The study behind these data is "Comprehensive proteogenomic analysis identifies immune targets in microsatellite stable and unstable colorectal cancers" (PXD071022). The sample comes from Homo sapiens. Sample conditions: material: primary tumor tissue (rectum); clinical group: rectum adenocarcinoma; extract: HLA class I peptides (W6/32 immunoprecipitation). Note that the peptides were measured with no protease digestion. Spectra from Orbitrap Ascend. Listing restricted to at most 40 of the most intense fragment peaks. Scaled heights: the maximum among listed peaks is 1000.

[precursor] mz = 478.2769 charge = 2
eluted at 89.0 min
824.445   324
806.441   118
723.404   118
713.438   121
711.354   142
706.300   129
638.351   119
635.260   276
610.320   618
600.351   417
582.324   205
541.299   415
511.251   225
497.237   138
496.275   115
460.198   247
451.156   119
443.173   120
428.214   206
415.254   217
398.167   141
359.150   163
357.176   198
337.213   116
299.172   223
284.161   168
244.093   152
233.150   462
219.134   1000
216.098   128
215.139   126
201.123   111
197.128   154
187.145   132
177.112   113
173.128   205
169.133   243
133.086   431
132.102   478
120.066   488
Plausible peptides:
#1 IANLEPVSL, probability 70%
#2 SGVPSLPVSL, probability 25%
Annotated peaks, assuming the first:
132.102: y1
219.134: y2
415.254: y4
299.172: b3
541.299: b5
638.351: b6
824.445: b8
201.123: y2-H2O
806.441: b8-H2O
284.161: internal PVS
357.176: internal NLE
428.214: internal ANLE